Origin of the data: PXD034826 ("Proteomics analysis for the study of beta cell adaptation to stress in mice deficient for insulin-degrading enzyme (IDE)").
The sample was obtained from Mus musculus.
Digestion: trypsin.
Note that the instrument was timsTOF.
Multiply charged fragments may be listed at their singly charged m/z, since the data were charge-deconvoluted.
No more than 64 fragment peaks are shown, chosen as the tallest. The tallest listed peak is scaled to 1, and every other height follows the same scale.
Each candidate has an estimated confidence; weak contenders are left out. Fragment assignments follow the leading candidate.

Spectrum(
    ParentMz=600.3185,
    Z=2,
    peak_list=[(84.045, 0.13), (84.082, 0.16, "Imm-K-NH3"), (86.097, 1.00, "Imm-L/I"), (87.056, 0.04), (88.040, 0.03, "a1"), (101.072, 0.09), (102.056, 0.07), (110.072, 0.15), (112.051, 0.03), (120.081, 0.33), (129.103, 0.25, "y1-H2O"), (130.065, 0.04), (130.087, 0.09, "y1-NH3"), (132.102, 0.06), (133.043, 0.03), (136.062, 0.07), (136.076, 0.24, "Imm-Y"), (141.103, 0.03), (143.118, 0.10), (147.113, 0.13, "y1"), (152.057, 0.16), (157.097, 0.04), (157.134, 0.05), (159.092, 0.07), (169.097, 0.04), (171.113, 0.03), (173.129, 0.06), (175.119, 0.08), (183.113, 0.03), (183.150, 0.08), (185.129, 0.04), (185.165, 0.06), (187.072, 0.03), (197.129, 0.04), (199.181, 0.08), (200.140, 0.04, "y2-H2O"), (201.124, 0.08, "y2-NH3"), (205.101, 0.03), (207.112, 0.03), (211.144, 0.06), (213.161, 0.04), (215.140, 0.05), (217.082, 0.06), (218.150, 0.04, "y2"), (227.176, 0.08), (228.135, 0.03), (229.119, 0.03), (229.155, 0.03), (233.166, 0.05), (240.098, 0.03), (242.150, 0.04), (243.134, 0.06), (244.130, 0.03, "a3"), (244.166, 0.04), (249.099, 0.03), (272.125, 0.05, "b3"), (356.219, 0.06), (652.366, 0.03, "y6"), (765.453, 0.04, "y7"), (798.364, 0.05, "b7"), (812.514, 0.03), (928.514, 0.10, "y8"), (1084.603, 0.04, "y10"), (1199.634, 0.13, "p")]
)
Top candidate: DGVYILDLAAK with a sodium ion in place of a proton (+21.982 Da) (unlocalised)
Estimated confidence: 0.90
Other contenders: -
Source protein: ATP-citrate synthase (Acly, Q91V92); Location: 210-220; Species: Mus musculus